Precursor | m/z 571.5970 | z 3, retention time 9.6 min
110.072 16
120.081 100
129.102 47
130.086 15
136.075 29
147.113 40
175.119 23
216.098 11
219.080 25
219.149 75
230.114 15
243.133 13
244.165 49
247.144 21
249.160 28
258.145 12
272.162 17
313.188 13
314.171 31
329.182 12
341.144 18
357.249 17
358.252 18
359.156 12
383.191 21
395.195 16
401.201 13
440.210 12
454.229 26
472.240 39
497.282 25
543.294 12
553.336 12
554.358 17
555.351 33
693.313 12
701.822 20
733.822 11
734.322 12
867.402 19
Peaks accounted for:
m/z 120.081: immonium F
m/z 219.149: a2
m/z 129.102: y1-H2O
m/z 147.113: y1
m/z 247.144: b2
m/z 701.822: y13-CH4SO(2+)
m/z 110.072: immonium H
m/z 395.195: y3
m/z 130.086: y1-NH3
m/z 734.322: y13(2+) M+1
m/z 733.822: y13(2+)
First choice: VFNNGM[Oxidation]SNHSTITM[Oxidation]K
Probability: 0.60
Lower-ranked matches: other (prob. 0.40)

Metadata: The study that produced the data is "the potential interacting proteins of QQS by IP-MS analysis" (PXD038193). Origin (species): Arabidopsis thaliana. Conditions of this sample: material: anthers; time: flower stage 12-15; genotype: wild type; extract: anti-FLAG immunoprecipitation. enzyme=trypsin. MS/MS on LTQ, fragmentation by HCD.